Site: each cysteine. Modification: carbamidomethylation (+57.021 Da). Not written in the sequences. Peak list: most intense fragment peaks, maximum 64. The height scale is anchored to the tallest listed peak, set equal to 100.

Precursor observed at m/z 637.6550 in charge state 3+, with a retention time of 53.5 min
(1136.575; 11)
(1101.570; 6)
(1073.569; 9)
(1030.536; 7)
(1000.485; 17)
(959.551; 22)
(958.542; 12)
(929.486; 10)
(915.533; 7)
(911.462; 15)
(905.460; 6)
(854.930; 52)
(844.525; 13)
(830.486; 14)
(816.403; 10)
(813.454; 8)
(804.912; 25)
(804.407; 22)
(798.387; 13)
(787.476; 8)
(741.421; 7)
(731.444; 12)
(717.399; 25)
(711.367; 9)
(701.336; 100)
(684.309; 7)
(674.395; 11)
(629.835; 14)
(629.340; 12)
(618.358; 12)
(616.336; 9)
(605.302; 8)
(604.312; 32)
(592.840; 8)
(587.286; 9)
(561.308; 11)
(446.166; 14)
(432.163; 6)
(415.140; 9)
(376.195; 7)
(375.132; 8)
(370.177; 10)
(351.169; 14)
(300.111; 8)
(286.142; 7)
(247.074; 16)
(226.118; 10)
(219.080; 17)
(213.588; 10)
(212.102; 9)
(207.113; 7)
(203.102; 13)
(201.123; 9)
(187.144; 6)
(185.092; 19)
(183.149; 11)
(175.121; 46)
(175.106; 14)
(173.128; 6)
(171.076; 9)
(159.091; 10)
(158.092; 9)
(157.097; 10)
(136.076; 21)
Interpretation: TTTWERPQPLPGGWER
Confidence in the match: 0.99
Molecular formula: C86H127N25O25; Theoretical neutral mass: 1909.9435 Da; Precursor error: -0.2 ppm; Explained intensity: 46%; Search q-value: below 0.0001; Protein's organism: Dreissena polymorpha; Order taken from the database: T3-R6, P7-Q8, P9-L10, P11-G13
Fragment assignments: y1-NH3 (158.092) | imm W (159.091) | a2 (175.106) | y1 (175.121) | b2-H2O (185.092) | b2 (203.102) | PGG internal (212.102) | PQ internal (226.118) | b3-H2O (286.142) | y6^2 (351.169) | y6-NH3 (684.309) | y6 (701.336) | b13^2 (711.367) | b14^2 (804.407) | b14^2+i (804.912) | y14^2 (854.930) | y15^2 (905.460) | y8 (911.462) | b8 (1000.485) | y10 (1136.575)

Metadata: This one is from Dreissena polymorpha. Peptides were produced with trypsin as the protease. What were the spectra measured on? Q Exactive HF.